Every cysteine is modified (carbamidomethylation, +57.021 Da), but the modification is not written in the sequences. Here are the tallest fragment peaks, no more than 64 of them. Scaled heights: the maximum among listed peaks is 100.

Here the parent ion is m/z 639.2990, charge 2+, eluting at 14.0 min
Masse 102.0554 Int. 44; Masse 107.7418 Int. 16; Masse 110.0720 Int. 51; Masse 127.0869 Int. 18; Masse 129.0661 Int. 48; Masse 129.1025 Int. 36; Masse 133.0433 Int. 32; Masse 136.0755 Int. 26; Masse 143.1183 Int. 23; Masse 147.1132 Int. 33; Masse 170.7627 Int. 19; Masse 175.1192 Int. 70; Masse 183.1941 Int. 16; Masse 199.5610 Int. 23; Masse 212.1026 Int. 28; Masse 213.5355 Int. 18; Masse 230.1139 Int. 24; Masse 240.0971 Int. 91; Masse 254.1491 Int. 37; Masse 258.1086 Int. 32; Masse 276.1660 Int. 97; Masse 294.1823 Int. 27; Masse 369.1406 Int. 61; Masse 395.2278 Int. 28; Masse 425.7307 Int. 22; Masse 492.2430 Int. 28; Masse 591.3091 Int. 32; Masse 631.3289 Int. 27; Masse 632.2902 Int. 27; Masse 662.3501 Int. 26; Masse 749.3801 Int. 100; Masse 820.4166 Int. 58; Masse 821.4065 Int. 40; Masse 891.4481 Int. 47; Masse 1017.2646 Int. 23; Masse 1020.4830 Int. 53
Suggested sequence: EQEAASAVTDTR [fairly high]
Mods: none
Calculated mass: 1276.5895 Da
Mass error: -4.8 ppm
Matched intensity: 55%
Observed mass: 1276.583 Da
Order not fixed by the main ion series: E1-Q2, T9-D10
Marked peaks: y(1) +R (175.1192), y(2) +T (276.1660), y(4) +TD (492.2430), y(5) +V (591.3091), y(6) +A (662.3501), y(7) +S (749.3801), y(8) +A (820.4166), y(9) +A (891.4481), y(10) +E (1020.4830), b(2) +EQ (258.1086), b(2)-H2O (240.0971), b(3)-H2O (369.1406), a(1) (102.0554), a(2) (230.1139)

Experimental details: The protease used was trypsin. Fragmentation type: HCD.